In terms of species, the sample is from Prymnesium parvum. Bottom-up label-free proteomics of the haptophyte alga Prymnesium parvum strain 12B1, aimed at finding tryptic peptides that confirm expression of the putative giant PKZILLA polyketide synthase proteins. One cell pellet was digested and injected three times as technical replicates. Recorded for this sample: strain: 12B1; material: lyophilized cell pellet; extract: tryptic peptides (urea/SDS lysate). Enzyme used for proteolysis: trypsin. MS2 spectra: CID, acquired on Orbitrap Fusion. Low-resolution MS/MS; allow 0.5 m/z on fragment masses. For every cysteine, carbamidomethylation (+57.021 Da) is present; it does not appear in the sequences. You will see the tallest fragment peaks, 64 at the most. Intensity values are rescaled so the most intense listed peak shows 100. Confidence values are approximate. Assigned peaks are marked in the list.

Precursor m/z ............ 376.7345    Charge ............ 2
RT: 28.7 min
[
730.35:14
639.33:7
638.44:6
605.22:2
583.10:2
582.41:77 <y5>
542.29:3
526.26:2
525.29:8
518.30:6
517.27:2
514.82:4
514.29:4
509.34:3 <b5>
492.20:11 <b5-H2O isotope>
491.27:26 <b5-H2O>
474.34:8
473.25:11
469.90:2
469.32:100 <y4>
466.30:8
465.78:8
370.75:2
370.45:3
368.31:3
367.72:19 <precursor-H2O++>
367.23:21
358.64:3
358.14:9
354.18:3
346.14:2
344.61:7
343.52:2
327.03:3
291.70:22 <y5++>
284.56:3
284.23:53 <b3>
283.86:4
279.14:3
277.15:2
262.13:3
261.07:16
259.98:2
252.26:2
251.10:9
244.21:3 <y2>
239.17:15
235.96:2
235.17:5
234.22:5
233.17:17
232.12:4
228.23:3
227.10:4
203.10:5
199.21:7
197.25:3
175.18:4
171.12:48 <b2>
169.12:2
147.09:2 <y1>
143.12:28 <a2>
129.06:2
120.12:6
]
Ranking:
#1 AVIPQPK, very likely
Molecular formula: C35H61N9O9; Calculated mass: 751.4592 Da; Precursor mass error: -6.3 ppm; Backbone bonds with an ion: 4 of 6; From protein: methionine synthase (AB1Y20_000608, A0AB34K906); Residues: 1028-1034; Species: Prymnesium parvum